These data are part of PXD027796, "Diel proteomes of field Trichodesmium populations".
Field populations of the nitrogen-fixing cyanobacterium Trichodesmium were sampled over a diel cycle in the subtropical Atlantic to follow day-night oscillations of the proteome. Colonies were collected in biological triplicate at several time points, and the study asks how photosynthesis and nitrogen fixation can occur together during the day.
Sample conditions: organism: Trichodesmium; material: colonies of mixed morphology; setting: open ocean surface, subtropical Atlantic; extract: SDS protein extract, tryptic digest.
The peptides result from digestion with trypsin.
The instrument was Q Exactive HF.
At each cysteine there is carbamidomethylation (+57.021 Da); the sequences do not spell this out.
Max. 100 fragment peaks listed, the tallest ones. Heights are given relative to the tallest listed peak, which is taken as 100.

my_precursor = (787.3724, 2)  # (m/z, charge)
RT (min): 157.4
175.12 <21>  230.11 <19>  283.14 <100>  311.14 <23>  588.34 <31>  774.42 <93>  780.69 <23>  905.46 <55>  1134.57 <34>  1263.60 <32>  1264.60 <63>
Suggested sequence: FYETQMWQIATR
Assignment confidence: strong
Competing matches: none in contention
Bond coverage: 6 of 11
Peaks accounted for: {"175.12": "y1", "230.11": "int TQ", "283.14": "a2", "311.14": "b2", "588.34": "y5", "774.42": "y6", "905.46": "y7", "1134.57": "y9", "1263.60": "y10"}